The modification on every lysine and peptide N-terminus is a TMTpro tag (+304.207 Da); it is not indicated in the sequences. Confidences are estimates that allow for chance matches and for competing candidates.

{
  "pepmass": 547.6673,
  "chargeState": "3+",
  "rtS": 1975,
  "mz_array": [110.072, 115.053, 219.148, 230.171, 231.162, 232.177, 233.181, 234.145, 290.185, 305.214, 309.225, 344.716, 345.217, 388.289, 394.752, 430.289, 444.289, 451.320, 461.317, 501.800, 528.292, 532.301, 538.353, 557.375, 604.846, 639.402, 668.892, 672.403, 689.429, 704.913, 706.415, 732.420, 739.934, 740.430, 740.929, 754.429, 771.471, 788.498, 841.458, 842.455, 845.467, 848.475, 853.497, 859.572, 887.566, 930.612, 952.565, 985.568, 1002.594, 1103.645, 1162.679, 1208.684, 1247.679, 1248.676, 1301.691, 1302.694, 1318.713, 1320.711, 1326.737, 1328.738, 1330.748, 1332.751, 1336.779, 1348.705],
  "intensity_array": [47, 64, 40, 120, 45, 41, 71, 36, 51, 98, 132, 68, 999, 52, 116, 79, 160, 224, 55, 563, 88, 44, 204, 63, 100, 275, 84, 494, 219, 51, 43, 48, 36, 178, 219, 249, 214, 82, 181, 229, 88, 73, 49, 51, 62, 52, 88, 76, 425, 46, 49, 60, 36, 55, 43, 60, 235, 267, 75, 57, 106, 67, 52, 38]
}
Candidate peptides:
  RLDVVDTSK	99%
Mods: only the fixed ones
Formula: C59[13C]14H127N15[15N]4O22
Monoisotopic mass: 1639.9754 Da
Error: +2.8 ppm
Bond coverage: 7 of 8
Protein: Titin (Ttn, A2ASS6)
Residues: 30340-30348
Measured neutral mass: 1639.980 Da
Fragment annotation:
b(1)++	231.162
tag ion	305.214
b(3)++	345.217
b(4)++	394.752
b(5)++	444.289
y(1)	451.320
b(1)	461.317
b(6)++	501.800
y(2)	538.353
b(2)-NH3	557.375
y(3)	639.402
b(3)-NH3	672.403
b(3)	689.429
y(4)	754.429
b(4)-NH3	771.471
b(4)	788.498
y(5)	853.497
a(5)	859.572
b(5)	887.566
y(6)	952.565
b(6)-NH3	985.568
b(6)	1002.594
b(7)	1103.645

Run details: In terms of species, the sample is from Mus musculus. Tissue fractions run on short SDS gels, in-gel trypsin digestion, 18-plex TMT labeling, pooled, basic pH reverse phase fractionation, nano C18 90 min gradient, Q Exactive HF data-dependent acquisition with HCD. Recorded for this sample: material: heart tissue; fraction: 40. The peptides come from proteins digested with trypsin. How were the spectra acquired? On Q Exactive HF, using HCD.